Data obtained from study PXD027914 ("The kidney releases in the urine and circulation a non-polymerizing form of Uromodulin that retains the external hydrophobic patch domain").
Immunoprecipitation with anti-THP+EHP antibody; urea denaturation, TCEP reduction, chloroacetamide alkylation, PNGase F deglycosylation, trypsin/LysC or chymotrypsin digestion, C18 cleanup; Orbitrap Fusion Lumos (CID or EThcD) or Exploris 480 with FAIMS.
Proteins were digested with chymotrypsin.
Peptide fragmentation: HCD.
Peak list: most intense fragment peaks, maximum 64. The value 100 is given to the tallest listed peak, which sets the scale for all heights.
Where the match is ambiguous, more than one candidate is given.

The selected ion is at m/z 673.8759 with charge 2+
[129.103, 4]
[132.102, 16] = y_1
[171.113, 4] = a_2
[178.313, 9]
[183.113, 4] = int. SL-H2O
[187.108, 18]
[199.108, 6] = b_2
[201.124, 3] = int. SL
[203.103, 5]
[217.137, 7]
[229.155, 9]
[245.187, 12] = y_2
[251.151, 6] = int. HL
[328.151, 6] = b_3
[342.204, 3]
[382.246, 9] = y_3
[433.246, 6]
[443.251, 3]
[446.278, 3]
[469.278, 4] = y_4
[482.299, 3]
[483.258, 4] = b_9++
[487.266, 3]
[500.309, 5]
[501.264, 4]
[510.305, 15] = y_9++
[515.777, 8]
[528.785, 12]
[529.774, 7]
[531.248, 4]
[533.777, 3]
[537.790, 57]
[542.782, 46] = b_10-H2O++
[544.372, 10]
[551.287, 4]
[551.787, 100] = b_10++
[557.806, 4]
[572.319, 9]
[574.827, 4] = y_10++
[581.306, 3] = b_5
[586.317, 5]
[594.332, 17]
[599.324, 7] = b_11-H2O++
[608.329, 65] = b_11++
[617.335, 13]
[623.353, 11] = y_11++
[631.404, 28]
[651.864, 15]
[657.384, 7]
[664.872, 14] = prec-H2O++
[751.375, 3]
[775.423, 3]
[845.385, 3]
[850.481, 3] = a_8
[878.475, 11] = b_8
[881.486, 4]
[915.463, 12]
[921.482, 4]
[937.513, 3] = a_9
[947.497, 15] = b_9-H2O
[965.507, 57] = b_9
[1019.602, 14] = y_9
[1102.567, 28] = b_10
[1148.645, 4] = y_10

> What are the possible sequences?
1) TPEPRPSLSHLL | 99%

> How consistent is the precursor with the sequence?
Theoretical m/z 673.8750; mass error +1.4 ppm.

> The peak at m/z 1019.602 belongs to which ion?
m/z 1019.602, ion y_9, the last 9 residues (PRPSLSHLL), charge 1+.